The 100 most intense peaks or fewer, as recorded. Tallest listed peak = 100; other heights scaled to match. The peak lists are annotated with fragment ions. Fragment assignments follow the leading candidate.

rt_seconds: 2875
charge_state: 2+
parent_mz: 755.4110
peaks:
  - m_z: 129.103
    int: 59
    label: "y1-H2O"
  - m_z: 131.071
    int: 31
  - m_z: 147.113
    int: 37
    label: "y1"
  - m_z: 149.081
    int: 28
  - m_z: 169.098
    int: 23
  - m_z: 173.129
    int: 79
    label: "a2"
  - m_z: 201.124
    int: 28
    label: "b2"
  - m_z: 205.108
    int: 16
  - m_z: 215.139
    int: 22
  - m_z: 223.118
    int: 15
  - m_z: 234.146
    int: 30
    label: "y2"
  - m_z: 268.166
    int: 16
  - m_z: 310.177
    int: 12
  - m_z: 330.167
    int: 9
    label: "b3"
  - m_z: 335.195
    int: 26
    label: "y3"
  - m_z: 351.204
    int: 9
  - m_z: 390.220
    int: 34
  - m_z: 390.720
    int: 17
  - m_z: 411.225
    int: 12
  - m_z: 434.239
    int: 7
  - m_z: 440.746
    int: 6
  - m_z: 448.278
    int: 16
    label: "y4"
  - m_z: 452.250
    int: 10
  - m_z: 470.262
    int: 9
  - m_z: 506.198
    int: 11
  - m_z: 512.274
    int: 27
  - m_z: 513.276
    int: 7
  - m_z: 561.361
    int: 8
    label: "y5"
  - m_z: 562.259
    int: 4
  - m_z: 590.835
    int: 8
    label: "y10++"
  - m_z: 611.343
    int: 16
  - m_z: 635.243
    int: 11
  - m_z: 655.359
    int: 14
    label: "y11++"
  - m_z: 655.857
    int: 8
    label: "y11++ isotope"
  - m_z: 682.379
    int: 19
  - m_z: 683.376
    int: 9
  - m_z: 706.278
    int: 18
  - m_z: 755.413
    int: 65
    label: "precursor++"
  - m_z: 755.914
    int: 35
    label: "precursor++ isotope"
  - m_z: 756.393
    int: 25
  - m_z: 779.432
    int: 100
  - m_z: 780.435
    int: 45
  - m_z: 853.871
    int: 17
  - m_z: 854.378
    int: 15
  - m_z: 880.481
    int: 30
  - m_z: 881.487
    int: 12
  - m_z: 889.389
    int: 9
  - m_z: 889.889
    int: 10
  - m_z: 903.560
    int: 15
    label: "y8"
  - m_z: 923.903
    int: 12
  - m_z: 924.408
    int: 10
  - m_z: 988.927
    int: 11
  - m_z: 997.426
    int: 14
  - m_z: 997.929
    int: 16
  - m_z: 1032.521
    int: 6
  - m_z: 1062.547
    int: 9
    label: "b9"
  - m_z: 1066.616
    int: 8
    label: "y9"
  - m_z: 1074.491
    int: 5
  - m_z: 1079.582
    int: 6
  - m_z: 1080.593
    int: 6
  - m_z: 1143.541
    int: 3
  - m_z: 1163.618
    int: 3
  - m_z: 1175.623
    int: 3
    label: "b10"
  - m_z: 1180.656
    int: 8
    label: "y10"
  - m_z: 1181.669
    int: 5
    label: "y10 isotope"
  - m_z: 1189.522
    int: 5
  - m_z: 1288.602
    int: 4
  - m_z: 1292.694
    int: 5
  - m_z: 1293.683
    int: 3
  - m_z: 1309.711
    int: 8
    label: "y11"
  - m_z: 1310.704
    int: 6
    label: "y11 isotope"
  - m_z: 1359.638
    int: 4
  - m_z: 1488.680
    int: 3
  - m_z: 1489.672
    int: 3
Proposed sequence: SIENYKDVILTSK
Conf.: very high
Next best: none found
Formula: C67H112N16O23
Mass error: -0.8 ppm
Matched intensity: 39%
Bond coverage: 9 of 12
From protein: Phosphoglycerate kinase (PGK, P27362)
Species: Plasmodium falciparum

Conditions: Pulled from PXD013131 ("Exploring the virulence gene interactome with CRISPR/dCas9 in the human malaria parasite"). Sample organism: Plasmodium falciparum 3D7. The study identifies proteins associated with var virulence gene regulatory elements in Plasmodium falciparum by targeting a tagged, catalytically inactive Cas9 to var promoters or introns, cross-linking, and immunoprecipitating chromatin for label-free proteomics. A non-targeted dCas9 strain served as background control, with replicate immunoprecipitations per strain. Experimental condition: strain: 3D7. Proteins were digested with trypsin. Mass spectrometer Q Exactive HF-X, fragmentation HCD.